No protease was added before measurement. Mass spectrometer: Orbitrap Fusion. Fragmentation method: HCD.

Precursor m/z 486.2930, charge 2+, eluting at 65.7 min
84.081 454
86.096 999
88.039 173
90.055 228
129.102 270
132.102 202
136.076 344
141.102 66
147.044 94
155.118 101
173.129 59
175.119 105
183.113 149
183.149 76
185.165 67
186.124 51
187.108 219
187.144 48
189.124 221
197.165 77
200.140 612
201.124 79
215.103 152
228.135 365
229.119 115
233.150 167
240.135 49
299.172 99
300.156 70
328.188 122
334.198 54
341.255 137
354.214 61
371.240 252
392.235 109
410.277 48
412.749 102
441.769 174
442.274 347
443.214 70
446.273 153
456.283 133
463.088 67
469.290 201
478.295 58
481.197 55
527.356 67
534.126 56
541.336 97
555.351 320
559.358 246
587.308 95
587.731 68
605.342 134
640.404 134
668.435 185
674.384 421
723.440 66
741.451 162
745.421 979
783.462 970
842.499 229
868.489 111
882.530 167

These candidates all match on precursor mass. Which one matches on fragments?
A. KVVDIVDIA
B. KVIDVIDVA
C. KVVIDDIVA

B (KVIDVIDVA).

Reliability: 99%
Fragment assignments: 84.081 (immonium K-NH3); 86.096 (immonium L/I); 88.039 (immonium D); 90.055 (y1); 189.124 (y2); 328.188 (VID internal); 341.255 (b3); 392.235 (b7^2); 441.769 (b8^2); 443.214 (DVID internal); 456.283 (b4); 527.356 (a5); 555.351 (b5); 668.435 (b6); 783.462 (b7); 882.530 (b8)
Probable co-eluting peptide: NLADLTRAV [z=2] - 228.135 (b2); 299.172 (b3); 446.273 (y4); 559.358 (y5); 674.384 (y6); 745.421 (y7)